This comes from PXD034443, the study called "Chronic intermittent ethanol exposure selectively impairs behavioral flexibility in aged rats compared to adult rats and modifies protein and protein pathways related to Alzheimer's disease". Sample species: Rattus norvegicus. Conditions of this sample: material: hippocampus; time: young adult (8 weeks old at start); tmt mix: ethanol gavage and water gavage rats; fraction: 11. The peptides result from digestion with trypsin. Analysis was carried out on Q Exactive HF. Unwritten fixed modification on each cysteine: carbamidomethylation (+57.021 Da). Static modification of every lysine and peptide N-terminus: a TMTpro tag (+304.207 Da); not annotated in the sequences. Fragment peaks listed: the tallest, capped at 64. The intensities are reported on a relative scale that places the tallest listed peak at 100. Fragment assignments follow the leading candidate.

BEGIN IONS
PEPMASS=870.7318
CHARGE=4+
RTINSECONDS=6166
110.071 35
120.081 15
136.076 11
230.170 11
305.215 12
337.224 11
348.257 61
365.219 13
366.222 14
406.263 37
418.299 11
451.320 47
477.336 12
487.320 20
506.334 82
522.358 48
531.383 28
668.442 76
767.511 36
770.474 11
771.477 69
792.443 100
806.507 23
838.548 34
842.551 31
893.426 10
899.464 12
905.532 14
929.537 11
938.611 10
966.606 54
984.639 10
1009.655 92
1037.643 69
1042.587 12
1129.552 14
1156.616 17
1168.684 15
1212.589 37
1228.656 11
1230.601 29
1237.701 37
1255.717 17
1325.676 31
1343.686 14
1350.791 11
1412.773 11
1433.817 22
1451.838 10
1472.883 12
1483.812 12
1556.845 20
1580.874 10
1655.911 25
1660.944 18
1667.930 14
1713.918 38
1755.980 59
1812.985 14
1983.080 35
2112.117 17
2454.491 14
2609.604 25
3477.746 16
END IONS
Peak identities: 110.071 (immonium H), 305.215 (intact tag), 418.299 (b1), 451.320 (y1), 531.383 (b2), 668.442 (b3), 767.511 (b4), 792.443 (y4), 838.548 (b5), 905.532 (y5), 938.611 (a6), 966.606 (b6), 1009.655 (a7), 1037.643 (b7), 1042.587 (y6), 1156.616 (y19²⁺), 1168.684 (b8), 1228.656 (y8), 1237.701 (b9-H2O), 1255.717 (b9), 1350.791 (b10-H2O), 1412.773 (y10), 1451.838 (b11-H2O), 1483.812 (y11), 1580.874 (b12-H2O), 1667.930 (y13), 1713.918 (b13), 1812.985 (b14), 2112.117 (y17)
Likeliest peptide: IIHVAQAMSLTEDVLAAALADHLPEDK, 99%
Mods: only the fixed ones; Elemental formula: C142[13C]14H257N35[15N]4O47S; Theoretical neutral mass: 3478.8991 Da; Error: -0.3 ppm; Matched intensity: 49%; Protein: GPI-anchor transamidase component PIGS (Pigs, Q5XI31); Protein positions: 186-212; Species: Rattus norvegicus; Observed mass: 3478.898 Da; Residues the ladder does not order: T11-D13, L15-A16, A18-L19, A20-D21, P24-D26